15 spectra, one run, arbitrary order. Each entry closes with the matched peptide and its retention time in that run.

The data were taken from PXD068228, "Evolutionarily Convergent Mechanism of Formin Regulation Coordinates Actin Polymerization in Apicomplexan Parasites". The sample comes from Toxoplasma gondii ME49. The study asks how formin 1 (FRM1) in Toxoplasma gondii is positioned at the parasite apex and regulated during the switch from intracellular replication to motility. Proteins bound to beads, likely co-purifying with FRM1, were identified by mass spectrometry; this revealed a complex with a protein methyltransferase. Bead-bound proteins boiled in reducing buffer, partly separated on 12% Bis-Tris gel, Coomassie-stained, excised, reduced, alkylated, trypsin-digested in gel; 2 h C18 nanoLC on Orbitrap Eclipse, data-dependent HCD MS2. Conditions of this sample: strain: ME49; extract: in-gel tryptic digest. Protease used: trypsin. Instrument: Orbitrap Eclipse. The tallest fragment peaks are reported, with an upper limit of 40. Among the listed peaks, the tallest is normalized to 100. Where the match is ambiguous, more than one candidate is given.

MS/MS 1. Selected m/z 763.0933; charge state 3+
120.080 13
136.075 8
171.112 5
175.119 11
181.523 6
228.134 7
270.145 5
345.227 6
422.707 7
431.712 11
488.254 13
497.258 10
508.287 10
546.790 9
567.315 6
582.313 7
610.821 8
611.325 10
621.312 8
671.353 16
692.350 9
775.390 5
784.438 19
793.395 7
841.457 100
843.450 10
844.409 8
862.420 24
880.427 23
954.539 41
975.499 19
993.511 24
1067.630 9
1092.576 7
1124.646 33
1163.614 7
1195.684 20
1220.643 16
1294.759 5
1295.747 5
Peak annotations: y1+ at 175.119; y3+ at 345.227; y4+ at 508.287; y5+ at 671.353; y6+ at 784.438; y7+ at 841.457; y8+ at 954.539; y9+ at 1067.630; y10+ at 1124.646; y11+ at 1195.684; y12+ at 1294.759; b8+ at 621.312; b9+ at 692.350; b10+ at 793.395; b11+ at 880.427; b12+ at 993.511; b12++ at 497.258; b13+ at 1092.576; b13++ at 546.790; b14+ at 1163.614; b14++ at 582.313; b15+ at 1220.643; b15++ at 610.821; b10-H2O+ at 775.390; b11-H2O+ at 862.420; b11-H2O++ at 431.712; b12-H2O+ at 975.499; b12-H2O++ at 488.254; int(GL) at 171.112; int(GGL) at 228.134; immonium Y at 136.075; b15++ isotope at 611.325
ID: GGGLHGAAATSIVAGLIGIYYGIR
Match confidence: firm
Eluted at 111.5 min

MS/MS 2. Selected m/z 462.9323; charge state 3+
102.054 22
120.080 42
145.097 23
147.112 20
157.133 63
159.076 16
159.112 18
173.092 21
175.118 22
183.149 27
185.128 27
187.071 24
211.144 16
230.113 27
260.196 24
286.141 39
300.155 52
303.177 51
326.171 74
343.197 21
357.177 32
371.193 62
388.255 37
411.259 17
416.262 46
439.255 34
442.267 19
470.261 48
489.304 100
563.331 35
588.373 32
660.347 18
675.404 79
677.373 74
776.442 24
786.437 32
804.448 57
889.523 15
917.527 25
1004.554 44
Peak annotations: y1+ at 175.118; y2+ at 303.177; y3+ at 416.262; y4+ at 563.331; y5+ at 677.373; y6+ at 776.442; y7+ at 889.523; y8+ at 1004.554; b2+ at 173.092; y5-NH3+ at 660.347; a2+ at 145.097; int(PLD) at 326.171; int(PLDI) at 439.255; immonium F at 120.080
ID: ATPLDIVNFIQR
Match confidence: good
Eluted at 98.1 min

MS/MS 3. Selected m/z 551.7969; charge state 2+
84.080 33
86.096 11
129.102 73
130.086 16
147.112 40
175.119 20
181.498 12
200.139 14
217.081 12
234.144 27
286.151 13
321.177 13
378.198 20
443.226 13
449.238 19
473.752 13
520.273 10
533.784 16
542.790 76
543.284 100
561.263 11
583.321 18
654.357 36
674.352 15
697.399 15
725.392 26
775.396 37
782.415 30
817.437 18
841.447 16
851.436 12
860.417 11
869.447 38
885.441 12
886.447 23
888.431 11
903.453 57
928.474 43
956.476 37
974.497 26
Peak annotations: y1+ at 147.112; y2+ at 234.144; y3+ at 321.177; y4+ at 378.198; y5+ at 449.238; y6+ at 520.273; y9+ at 817.437; b2+ at 286.151; b5+ at 583.321; b6+ at 654.357; b7+ at 725.392; b8+ at 782.415; b9+ at 869.447; b10+ at 956.476; y1-H2O+ at 129.102; y1-NH3+ at 130.086; y10-H2O+ at 928.474; b9-H2O+ at 851.436; a7+ at 697.399; a9+ at 841.447; parent-H2O++ at 542.790; parent-NH3++ at 543.284; immonium K-NH3 at 84.080; immonium L/I at 86.096
ID: REPSLAAGSSK
Match confidence: firm
Eluted at 13.0 min

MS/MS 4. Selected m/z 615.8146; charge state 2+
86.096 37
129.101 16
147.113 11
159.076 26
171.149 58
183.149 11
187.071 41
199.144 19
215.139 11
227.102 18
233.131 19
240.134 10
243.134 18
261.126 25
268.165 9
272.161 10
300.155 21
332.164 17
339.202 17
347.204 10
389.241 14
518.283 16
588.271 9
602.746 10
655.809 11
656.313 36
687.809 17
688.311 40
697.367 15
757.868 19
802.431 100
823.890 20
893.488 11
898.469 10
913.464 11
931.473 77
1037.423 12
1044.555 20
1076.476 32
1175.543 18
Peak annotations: y1+ at 147.113; y3+ at 389.241; y4+ at 518.283; y7+ at 802.431; y8+ at 931.473; y9+ at 1044.555; b2+ at 187.071; b3+ at 300.155; y1-H2O+ at 129.101; y8-H2O+ at 913.464; a2+ at 159.076; a3+ at 272.161; int(LE-CO) at 215.139; int(LE) at 243.134; immonium L/I at 86.096
ID: DALEGQVELEK
Match confidence: firm
Likely also present: M[Oxidation]LAPEIVGQEHYDTAR (3+), giving b2+ at 261.126; b3+ at 332.164; y3+ at 347.204; y9+ at 1076.476; y10+ at 1175.543
Eluted at 48.4 min

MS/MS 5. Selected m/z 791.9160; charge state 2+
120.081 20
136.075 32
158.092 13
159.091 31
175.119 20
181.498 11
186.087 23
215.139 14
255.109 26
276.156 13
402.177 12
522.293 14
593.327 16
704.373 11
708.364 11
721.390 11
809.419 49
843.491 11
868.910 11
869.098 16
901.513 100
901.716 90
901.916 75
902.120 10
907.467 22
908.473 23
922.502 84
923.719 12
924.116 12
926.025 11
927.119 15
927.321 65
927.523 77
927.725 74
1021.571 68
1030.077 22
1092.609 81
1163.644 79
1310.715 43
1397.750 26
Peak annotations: y1+ at 175.119; y5+ at 708.364; y6+ at 809.419; y7+ at 922.502; y8+ at 1021.571; y9+ at 1092.609; y10+ at 1163.644; y11+ at 1310.715; y12+ at 1397.750; b2+ at 186.087; b3-H2O+ at 255.109; b4-H2O+ at 402.177; a2+ at 158.092; int(IT) at 215.139; immonium F at 120.081; immonium Y at 136.075
ID: NASFAAVITQYLER
Match confidence: firm
Likely also present: VNTNEWLDSDQYWQAFVEK (3+), giving y2+ at 276.156; y4+ at 522.293; y5+ at 593.327; y6+ at 721.390; y7+ at 907.467
Eluted at 104.1 min

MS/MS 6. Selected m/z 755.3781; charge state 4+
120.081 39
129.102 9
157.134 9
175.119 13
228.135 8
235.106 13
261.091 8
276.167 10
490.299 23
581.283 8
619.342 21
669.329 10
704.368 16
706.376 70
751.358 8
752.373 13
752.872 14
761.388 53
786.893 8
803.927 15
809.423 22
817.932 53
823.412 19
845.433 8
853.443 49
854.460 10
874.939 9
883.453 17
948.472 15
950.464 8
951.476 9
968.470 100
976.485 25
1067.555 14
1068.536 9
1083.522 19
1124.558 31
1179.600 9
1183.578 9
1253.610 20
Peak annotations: y1+ at 175.119; y2+ at 276.167; y4+ at 490.299; y5+ at 619.342; y6+ at 706.376; y7+ at 853.443; y8+ at 968.470; y10+ at 1124.558; y11+ at 1253.610; b7+ at 752.373; b8+ at 823.412; b11+ at 1179.600; b13++ at 704.368; b14++ at 761.388; b15++ at 817.932; b16++ at 883.453; b18++ at 976.485; b20++ at 1083.522; y8-H2O+ at 950.464; b14-NH3++ at 752.872; b15-NH3++ at 809.423; b16-NH3++ at 874.939; a2+ at 157.134; int(NL) at 228.135; int(ME) at 261.091; immonium F at 120.081
ID: ALSSQHQAKVEVENLMEGVDFSETLTR
Match confidence: firm
Eluted at 85.5 min

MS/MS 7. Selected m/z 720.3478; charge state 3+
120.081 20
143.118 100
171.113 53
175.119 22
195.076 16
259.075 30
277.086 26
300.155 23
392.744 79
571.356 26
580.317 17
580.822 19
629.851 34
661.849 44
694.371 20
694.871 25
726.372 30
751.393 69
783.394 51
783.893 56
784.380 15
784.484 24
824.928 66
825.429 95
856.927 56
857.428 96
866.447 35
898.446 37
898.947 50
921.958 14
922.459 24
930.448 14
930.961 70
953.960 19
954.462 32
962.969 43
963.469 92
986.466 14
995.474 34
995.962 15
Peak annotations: y1+ at 175.119; y5+ at 571.356; y7+ at 784.484; y7++ at 392.744; y10++ at 580.317; y11++ at 661.849; y12++ at 726.372; y13++ at 783.394; y14++ at 856.927; y15++ at 930.448; b2+ at 171.113; b3+ at 300.155; y11-CH4SO++ at 629.851; y12-CH4SO++ at 694.371; y13-CH4SO++ at 751.393; y14-CH4SO++ at 824.928; y15-CH4SO++ at 898.446; y16-NH3++ at 986.466; a2+ at 143.118; immonium F at 120.081; y10++ isotope at 580.822; y12-CH4SO++ isotope at 694.871; y13++ isotope at 783.893; y14-CH4SO++ isotope at 825.429; y14++ isotope at 857.428; y15-CH4SO++ isotope at 898.947
ID: AVEM[Oxidation]FNEYM[Oxidation]LDGRPISVR
Match confidence: firm
Eluted at 66.7 min

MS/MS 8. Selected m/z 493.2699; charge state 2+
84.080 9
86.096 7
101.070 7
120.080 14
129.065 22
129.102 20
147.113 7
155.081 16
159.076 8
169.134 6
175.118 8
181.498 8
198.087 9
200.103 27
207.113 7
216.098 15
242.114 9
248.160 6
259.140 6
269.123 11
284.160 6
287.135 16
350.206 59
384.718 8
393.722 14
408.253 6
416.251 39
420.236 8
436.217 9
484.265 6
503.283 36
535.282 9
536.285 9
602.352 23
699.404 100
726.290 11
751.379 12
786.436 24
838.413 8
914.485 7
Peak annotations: y1+ at 147.113; y2+ at 248.160; y4+ at 416.251; y5+ at 503.283; y6+ at 602.352; y7+ at 699.404; y7++ at 350.206; y8+ at 786.436; y8++ at 393.722; b2+ at 129.065; b3+ at 200.103; b4+ at 287.135; y1-H2O+ at 129.102; y8-H2O++ at 384.718; y9-H2O++ at 420.236; b4-H2O+ at 269.123; a2+ at 101.070; a4+ at 259.140; parent-H2O++ at 484.265; int(AS) at 159.076; int(GAS-H2O) at 198.087; int(GAS) at 216.098; int(SPV) at 284.160; immonium K-NH3 at 84.080
ID: AGASPVSPATK
Match confidence: firm
Eluted at 14.2 min

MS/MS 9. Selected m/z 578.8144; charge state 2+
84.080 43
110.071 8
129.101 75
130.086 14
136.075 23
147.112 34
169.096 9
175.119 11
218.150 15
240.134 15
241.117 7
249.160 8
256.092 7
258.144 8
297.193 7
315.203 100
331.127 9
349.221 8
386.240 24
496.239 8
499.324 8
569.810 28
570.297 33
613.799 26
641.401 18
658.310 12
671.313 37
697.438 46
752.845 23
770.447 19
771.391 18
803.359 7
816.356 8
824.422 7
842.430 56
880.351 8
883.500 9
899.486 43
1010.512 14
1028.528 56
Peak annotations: y1+ at 147.112; y2+ at 218.150; y3+ at 315.203; y4+ at 386.240; y5+ at 499.324; y7+ at 641.401; y8+ at 770.447; y9+ at 899.486; y10+ at 1028.528; b2+ at 258.144; b6+ at 658.310; b7+ at 771.391; b8+ at 842.430; b10+ at 1010.512; y1-H2O+ at 129.101; y1-NH3+ at 130.086; y3-H2O+ at 297.193; b2-H2O+ at 240.134; b2-NH3+ at 241.117; b8-H2O+ at 824.422; parent-H2O++ at 569.810; parent-NH3++ at 570.297; int(AP) at 169.096; immonium K-NH3 at 84.080
ID: KEEEAALAPAK
Match confidence: firm
Eluted at 14.3 min

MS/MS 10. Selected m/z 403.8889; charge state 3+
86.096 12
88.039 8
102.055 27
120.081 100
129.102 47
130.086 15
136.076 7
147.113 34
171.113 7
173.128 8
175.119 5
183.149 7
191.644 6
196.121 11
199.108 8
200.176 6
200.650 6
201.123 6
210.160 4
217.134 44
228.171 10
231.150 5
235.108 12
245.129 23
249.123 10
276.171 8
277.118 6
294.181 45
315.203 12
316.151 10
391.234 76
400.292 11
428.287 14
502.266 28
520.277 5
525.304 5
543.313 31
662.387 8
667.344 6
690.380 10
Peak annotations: y1+ at 147.113; y2+ at 294.181; y3+ at 391.234; y3++ at 196.121; y4+ at 520.277; y5+ at 667.344; b2+ at 228.171; b3+ at 315.203; b4+ at 428.287; b5+ at 543.313; b6+ at 690.380; y1-H2O+ at 129.102; y1-NH3+ at 130.086; y2-H2O+ at 276.171; y4-H2O+ at 502.266; b2-H2O+ at 210.160; b5-H2O+ at 525.304; a2+ at 200.176; a4+ at 400.292; a6+ at 662.387; int(SI-CO) at 173.128; int(SI) at 201.123; int(PF-CO) at 217.134; int(PF) at 245.129; int(FE-CO) at 249.123; int(FE) at 277.118; int(SID) at 316.151; immonium L/I at 86.096; immonium D at 88.039; immonium E at 102.055; immonium F at 120.081
ID: KVSIDFEPFK
Match confidence: firm
Eluted at 66.5 min

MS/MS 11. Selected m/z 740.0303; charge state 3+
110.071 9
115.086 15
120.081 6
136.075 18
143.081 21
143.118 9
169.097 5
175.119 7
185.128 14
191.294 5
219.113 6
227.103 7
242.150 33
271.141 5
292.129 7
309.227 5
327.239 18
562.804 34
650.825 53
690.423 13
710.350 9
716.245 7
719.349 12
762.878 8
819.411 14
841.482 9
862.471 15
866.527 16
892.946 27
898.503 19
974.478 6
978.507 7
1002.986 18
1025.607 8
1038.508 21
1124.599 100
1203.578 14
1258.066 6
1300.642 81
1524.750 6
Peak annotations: y1+ at 175.119; y6+ at 690.423; y8+ at 862.471; y11+ at 1203.578; y12+ at 1300.642; y12++ at 650.825; y13++ at 719.349; y14+ at 1524.750; y14++ at 762.878; y15++ at 819.411; y16++ at 892.946; y17++ at 974.478; y18++ at 1002.986; y19++ at 1038.508; b2+ at 143.081; b4+ at 271.141; y13-H2O++ at 710.350; a2+ at 115.086; int(PE) at 227.103; int(AGY) at 292.129; immonium H at 110.071; immonium F at 120.081; immonium Y at 136.075
ID: AAAGYFLSHPPEDGDTTVLTR
Match confidence: firm
Eluted at 69.7 min

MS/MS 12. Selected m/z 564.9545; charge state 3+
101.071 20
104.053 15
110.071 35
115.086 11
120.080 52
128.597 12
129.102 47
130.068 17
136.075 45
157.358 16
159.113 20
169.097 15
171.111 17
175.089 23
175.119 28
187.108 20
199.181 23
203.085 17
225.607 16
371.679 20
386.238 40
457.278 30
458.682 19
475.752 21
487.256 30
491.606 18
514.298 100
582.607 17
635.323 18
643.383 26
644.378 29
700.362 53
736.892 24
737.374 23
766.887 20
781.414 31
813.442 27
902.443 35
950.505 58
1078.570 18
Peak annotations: y1+ at 175.119; y4+ at 514.298; y6+ at 700.362; y7+ at 813.442; y8+ at 950.505; y8++ at 475.752; y9+ at 1078.570; y14++ at 781.414; b2+ at 203.085; y13-H2O++ at 736.892; y13-NH3++ at 737.374; a2+ at 175.089; int(AV) at 171.111; immonium Q at 101.071; immonium M at 104.053; immonium H at 110.071
ID: MAQNAVQHIADPIER
Match confidence: firm
Eluted at 48.6 min

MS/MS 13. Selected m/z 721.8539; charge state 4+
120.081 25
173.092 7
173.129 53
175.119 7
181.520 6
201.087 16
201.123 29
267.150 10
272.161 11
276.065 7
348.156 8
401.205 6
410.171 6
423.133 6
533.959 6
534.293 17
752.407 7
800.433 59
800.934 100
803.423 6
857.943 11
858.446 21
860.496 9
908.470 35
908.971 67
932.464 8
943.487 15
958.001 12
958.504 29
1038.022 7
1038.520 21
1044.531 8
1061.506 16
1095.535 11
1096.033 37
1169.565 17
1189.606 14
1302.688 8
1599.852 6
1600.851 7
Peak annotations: y1+ at 175.119; y6+ at 803.423; y7+ at 932.464; y8+ at 1061.506; y9+ at 1189.606; y10+ at 1302.688; y13+ at 1599.852; y13++ at 800.433; y13+++ at 533.959; y14++ at 857.943; y15++ at 908.470; y16++ at 958.001; y17++ at 1038.022; y18++ at 1095.535; b2+ at 201.123; b3+ at 272.161; b4+ at 401.205; a2+ at 173.129; int(AE-CO) at 173.092; int(AE) at 201.087; int(DC[Carbamidomethyl]) at 276.065; int(AEF) at 348.156; int(FFD) at 410.171; int(FDC[Carbamidomethyl]) at 423.133; immonium F at 120.081; y13++ isotope at 800.934; y14++ isotope at 858.446; y15++ isotope at 908.971; y13+ isotope at 1600.851
ID: SLAEFFDC[Carbamidomethyl]VTDPSLLKEEEEELKR
Match confidence: firm
Eluted at 101.8 min

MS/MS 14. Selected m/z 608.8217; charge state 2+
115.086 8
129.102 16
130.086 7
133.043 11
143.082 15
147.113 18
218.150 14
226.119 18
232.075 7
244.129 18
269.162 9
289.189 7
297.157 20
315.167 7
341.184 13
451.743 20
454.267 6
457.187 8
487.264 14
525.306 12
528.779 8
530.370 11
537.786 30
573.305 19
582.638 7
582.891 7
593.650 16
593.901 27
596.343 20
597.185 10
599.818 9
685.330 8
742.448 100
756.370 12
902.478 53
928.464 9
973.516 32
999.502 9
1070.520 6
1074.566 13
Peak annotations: y1+ at 147.113; y2+ at 218.150; y3+ at 289.189; y5+ at 530.370; y7+ at 742.448; y8+ at 902.478; y8++ at 451.743; y9+ at 973.516; y9++ at 487.264; y10+ at 1074.566; y10++ at 537.786; y11++ at 573.305; b2+ at 143.082; b3+ at 244.129; b4+ at 315.167; b9+ at 928.464; b10+ at 999.502; b11+ at 1070.520; y1-H2O+ at 129.102; y1-NH3+ at 130.086; y10-H2O++ at 528.779; b3-H2O+ at 226.119; b4-H2O+ at 297.157; b5-H2O+ at 457.187; a2+ at 115.086; parent-H2O++ at 599.818; int(AC[Carbamidomethyl]) at 232.075; int(PDK) at 341.184; int(PDKL) at 454.267; int(PDKLA) at 525.306; int(PDKLAA) at 596.343; immonium C(cam) at 133.043
ID: AATAC[Carbamidomethyl]PDKLAAK
Match confidence: firm
Eluted at 14.7 min

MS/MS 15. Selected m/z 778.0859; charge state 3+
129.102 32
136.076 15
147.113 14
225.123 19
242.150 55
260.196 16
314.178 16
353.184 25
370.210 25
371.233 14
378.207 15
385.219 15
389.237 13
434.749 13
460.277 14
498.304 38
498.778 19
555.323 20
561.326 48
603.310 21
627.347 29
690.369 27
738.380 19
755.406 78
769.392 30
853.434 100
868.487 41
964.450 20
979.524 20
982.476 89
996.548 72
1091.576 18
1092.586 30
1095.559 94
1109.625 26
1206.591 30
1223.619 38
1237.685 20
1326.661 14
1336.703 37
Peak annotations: y1+ at 147.113; y2+ at 260.196; y3+ at 389.237; y4+ at 460.277; y5+ at 561.326; y6+ at 690.369; y7+ at 853.434; y8+ at 982.476; y9+ at 1095.559; y10+ at 1223.619; y11+ at 1336.703; b4+ at 385.219; b5+ at 498.304; b6+ at 627.347; b7+ at 755.406; b7++ at 378.207; b8+ at 868.487; b8++ at 434.749; b9+ at 996.548; b9++ at 498.778; b10+ at 1109.625; b10++ at 555.323; b11+ at 1237.685; y1-H2O+ at 129.102; y3-H2O+ at 371.233; y10-NH3+ at 1206.591; y10-H2O++ at 603.310; b7-NH3+ at 738.380; b9-NH3+ at 979.524; int(QL) at 242.150; int(QLQ) at 370.210; immonium Y at 136.076
ID: KNAALEQLQLQLEYETAELK
Match confidence: firm
Eluted at 93.1 min